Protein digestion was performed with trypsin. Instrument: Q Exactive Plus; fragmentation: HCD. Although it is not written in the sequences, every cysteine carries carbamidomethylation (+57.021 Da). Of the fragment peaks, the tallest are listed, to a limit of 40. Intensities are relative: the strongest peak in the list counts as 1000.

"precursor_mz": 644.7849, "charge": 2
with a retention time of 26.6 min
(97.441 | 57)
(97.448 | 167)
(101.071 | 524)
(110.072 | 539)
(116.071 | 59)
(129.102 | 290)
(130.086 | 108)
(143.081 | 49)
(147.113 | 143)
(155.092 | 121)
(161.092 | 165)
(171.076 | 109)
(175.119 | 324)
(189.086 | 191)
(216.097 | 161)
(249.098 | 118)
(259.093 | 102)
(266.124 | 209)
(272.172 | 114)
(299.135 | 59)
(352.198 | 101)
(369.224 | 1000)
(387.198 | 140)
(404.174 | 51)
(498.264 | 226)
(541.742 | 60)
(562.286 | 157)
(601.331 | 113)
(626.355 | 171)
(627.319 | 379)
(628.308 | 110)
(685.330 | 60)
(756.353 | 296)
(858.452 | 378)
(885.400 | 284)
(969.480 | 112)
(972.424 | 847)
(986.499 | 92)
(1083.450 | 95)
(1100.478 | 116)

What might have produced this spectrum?
TSQSEEEEPPR
Confidence in the match: 0.99

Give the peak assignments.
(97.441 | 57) none
(97.448 | 167) none
(101.071 | 524) imm Q
(110.072 | 539) none
(116.071 | 59) none
(129.102 | 290) none
(130.086 | 108) none
(143.081 | 49) none
(147.113 | 143) none
(155.092 | 121) none
(161.092 | 165) a2
(171.076 | 109) b2-H2O
(175.119 | 324) y1
(189.086 | 191) b2
(216.097 | 161) int(SQ)
(249.098 | 118) none
(259.093 | 102) int(EE)
(266.124 | 209) none
(272.172 | 114) y2
(299.135 | 59) b3-H2O
(352.198 | 101) y3-NH3
(369.224 | 1000) y3
(387.198 | 140) none
(404.174 | 51) b4
(498.264 | 226) y4
(541.742 | 60) y9-H2O++
(562.286 | 157) none
(601.331 | 113) none
(626.355 | 171) none
(627.319 | 379) none
(628.308 | 110) none
(685.330 | 60) none
(756.353 | 296) y6
(858.452 | 378) none
(885.400 | 284) y7
(969.480 | 112) none
(972.424 | 847) y8
(986.499 | 92) none
(1083.450 | 95) y9-NH3
(1100.478 | 116) y9